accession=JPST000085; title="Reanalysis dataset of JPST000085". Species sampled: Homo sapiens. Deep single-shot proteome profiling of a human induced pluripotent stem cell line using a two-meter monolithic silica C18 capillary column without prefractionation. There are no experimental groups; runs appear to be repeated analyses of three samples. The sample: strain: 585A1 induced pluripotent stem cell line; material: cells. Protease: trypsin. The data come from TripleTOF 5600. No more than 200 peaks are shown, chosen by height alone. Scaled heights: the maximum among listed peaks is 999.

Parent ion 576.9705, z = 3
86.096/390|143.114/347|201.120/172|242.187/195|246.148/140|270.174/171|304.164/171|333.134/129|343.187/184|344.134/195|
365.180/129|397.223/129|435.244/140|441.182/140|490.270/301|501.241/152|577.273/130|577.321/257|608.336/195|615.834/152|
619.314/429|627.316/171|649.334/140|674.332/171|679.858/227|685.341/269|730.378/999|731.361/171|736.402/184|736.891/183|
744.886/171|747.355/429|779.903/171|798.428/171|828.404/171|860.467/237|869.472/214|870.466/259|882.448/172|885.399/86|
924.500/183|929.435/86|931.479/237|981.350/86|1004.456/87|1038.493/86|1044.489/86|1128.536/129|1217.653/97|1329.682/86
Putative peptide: LSGVQAELALQEESVR, 0.99
Chemical formula: C73H125N21O27
Monoisotopic mass: 1727.9054 Da
Precursor mass error: -9.1 ppm
Share of listed intensity explained: 29%
Backbone bonds with an ion: 8 of 15
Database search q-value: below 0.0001
Protein: Rootletin (CROCC, Q5TZA2)
Protein positions: 1574-1589
Precursor neutral mass: 1727.890 Da
Residues whose order the peaks leave open: L1-S2, V4-E7, E13-R16
Peaks accounted for: 619.314 = y5; 747.355 = y6; 86.096 = imm. L/I; 490.270 = y4; 685.341 = b7; 931.479 = y8; 869.472 = b9; 736.402 = y13^2; 201.120 = b2; 798.428 = b8; 365.180 = y6-H2O^2